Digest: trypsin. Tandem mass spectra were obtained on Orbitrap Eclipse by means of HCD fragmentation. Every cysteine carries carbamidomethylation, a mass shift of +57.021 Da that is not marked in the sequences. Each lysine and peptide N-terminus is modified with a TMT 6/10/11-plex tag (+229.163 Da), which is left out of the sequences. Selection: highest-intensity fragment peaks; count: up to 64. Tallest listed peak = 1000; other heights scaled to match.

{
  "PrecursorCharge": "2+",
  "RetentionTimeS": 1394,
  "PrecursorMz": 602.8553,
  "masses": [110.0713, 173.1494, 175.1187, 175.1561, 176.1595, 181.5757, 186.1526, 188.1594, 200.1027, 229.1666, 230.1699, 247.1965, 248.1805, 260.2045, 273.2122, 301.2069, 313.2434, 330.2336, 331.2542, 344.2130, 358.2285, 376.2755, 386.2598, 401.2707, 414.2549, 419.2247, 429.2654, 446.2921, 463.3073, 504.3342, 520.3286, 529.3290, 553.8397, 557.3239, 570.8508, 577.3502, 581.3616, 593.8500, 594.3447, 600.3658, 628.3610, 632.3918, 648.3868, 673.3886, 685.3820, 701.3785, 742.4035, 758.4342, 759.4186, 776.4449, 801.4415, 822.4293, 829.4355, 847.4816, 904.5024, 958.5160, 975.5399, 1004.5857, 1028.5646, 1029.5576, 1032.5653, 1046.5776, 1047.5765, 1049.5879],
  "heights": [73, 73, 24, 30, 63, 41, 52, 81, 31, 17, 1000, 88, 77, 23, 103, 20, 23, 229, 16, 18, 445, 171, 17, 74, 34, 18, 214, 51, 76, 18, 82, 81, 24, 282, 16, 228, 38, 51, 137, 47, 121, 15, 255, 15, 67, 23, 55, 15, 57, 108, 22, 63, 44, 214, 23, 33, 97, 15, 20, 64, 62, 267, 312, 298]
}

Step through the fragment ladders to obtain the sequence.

A precursor at m/z 602.8553 with charge 2+ means a neutral mass of 1203.696 Da.

y ladder from the C-terminus, baseline water + proton = 19.018:
y1 376.2755: +357.2577 = K(+229.16)
y2 463.3073: +87.0318 = S
y3 520.3286: +57.0213 = G
y4 577.3502: +57.0216 = G
y5 648.3868: +71.0366 = A
y6 776.4449: +128.0581 = Q
y7 847.4816: +71.0367 = A
MH+ exceeds the last y ion by 357.22, corresponding to Q with the terminal +229.16

b series, reading in from the N-terminus, initial value a proton (1.007):
b1 358.2285: +357.2212 = Q with the terminal +229.16
b2 429.2654: +71.0369 = A
b3 557.3239: +128.0585 = Q
b4 628.3610: +71.0371 = A
b5 685.3820: +57.0210 = G
b6 742.4035: +57.0215 = G
b7 829.4355: +87.0320 = S
Step from the final b ion to the whole peptide (MH+ - H2O): 357.26 = K(+229.16)

Record: peptide QAQAGGSK, matched; mass 1203.698 Da, calculated.

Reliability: secure, 99%
Assignments: 200.1027: internal-AQ | 230.1699: intact tag | 330.2336: a1 | 358.2285: b1 | 376.2755: y1 | 401.2707: a2 | 429.2654: b2 | 463.3073: y2 | 520.3286: y3 | 529.3290: a3 | 557.3239: b3 | 577.3502: y4 | 593.8500: precursor-H2O^2+ | 594.3447: precursor-NH3^2+ | 600.3658: a4 | 628.3610: b4 | 648.3868: y5 | 685.3820: b5 | 742.4035: b6 | 758.4342: y6-H2O | 759.4186: y6-NH3 | 776.4449: y6 | 801.4415: a7 | 829.4355: b7 | 847.4816: y7